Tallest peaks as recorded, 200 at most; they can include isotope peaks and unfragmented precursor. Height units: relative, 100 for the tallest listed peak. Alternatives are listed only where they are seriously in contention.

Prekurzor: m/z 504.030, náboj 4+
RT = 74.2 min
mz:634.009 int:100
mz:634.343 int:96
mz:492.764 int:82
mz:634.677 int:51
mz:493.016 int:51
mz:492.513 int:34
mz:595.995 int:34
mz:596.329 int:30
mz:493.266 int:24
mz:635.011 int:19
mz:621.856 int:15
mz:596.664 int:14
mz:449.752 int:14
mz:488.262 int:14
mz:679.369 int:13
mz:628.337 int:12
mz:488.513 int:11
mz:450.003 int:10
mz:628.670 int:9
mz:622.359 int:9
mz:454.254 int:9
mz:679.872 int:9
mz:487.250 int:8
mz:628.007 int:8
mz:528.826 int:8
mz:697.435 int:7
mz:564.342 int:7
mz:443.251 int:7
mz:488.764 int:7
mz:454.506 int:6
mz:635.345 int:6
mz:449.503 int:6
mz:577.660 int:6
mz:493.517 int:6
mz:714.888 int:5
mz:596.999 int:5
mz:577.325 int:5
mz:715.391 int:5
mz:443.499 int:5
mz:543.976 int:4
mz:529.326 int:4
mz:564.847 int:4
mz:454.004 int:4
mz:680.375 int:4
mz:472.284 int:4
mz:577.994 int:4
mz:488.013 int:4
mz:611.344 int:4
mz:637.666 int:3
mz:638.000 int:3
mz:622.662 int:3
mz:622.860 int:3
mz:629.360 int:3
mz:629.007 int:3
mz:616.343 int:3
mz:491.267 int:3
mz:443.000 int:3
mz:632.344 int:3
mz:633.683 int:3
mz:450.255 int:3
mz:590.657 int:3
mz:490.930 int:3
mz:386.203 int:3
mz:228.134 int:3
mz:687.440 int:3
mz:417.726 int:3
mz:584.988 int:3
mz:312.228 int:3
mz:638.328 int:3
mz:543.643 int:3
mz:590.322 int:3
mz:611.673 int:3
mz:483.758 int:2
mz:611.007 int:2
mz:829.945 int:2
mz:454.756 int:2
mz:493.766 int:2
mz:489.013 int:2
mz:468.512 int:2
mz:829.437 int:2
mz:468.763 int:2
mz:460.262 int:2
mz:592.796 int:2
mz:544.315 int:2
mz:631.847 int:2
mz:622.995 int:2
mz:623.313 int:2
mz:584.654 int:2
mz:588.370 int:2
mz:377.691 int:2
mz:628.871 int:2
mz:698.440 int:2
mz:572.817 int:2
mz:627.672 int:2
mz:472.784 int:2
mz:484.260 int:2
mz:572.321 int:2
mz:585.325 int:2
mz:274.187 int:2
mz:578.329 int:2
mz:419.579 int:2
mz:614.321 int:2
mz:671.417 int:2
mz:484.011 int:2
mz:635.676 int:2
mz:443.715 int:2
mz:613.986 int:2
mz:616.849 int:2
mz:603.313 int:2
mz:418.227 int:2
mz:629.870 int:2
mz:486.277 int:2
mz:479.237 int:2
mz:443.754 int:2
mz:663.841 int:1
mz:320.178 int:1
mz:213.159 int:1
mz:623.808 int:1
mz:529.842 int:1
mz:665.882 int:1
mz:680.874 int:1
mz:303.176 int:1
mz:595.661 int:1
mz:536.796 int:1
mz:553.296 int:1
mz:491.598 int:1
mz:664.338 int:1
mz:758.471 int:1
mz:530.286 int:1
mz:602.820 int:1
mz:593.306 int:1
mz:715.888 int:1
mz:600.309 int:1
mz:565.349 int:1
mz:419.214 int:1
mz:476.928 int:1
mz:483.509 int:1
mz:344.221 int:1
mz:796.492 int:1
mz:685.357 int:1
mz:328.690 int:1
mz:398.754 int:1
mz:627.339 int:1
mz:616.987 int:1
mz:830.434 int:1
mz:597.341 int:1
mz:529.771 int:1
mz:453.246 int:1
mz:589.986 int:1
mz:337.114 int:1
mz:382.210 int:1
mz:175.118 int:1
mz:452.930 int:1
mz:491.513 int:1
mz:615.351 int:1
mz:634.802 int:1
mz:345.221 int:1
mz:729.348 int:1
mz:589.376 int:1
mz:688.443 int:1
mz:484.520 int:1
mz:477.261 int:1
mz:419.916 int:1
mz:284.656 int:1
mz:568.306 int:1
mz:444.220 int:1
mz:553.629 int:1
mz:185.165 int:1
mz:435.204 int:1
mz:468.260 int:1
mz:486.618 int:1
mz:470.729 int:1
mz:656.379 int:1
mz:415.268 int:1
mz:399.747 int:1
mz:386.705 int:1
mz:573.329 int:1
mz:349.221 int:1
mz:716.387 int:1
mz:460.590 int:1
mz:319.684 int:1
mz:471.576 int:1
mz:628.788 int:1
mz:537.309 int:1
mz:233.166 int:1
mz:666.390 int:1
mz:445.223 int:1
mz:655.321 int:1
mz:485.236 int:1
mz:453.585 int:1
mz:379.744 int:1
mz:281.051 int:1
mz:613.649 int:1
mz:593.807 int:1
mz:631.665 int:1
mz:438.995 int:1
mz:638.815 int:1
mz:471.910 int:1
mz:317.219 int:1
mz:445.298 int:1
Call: INKTQAN[Deamidated]DALNAAVEAIKK
Estimated confidence: 0.99
Other contenders: -
Calculated monoisotopic mass: 2012.0902 Da
Share of listed intensity explained: 47%
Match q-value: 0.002
Precursor neutral mass: 2012.091 Da
Order not shown by the fragments: T4-Q5, E15-K19
Peak assignments: 228.134 b2, 284.656 b5-17^2, 319.684 b6-18^2, 320.178 b6-17^2, 328.690 b6^2, 344.221 y6^2, 377.691 b7-17^2, 379.744 y7^2, 386.203 b7^2, 386.705 b7^2 isotope, 435.204 b8-17^2, 443.715 b8^2, 444.220 b8^2 isotope, 453.246 y13^3, 472.284 y9^2, 472.784 y9^2 isotope, 476.928 y14^3, 477.261 y14^3 isotope, 479.237 b9^2, 528.826 y10^2, 529.326 y10^2 isotope, 553.296 y16^3, 553.629 y16^3 isotope, 564.342 y11^2, 564.847 y11^2 isotope, 565.349 y11^2 2nd isotope, 568.306 b5-17, 588.370 y5, 589.376 y5 isotope, 592.796 b11^2, 595.995 y17^3, 596.329 y17^3 isotope, 596.664 y17^3 2nd isotope, 596.999 y17^3 3rd isotope, 621.856 y12^2, 622.359 y12^2 isotope, 622.860 y12^2 2nd isotope, 634.009 y18^3, 634.343 y18^3 isotope, 634.677 y18^3 2nd isotope, 635.011 y18^3 3rd isotope, 655.321 b13-17^2, 656.379 b6, 663.841 b13^2, 664.338 b13^2 isotope, 679.369 y13^2, 679.872 y13^2 isotope, 680.375 y13^2 2nd isotope, 680.874 y13^2 3rd isotope, 687.440 y6, 688.443 y6 isotope, 714.888 y14^2, 715.391 y14^2 isotope, 715.888 y14^2 2nd isotope, 716.387 y14^2 3rd isotope, 758.471 y7, 829.437 y16^2, 829.945 y16^2 isotope

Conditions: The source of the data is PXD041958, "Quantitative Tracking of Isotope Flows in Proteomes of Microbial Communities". Experimental condition: organism: acid mine drainage microbial community; material: biofilm; time: time point 0; setting: laboratory bioreactor, 40 °C, aerobic. Proteolysis was carried out with trypsin. Recorded with CID fragmentation (instrument: LTQ Orbitrap Velos).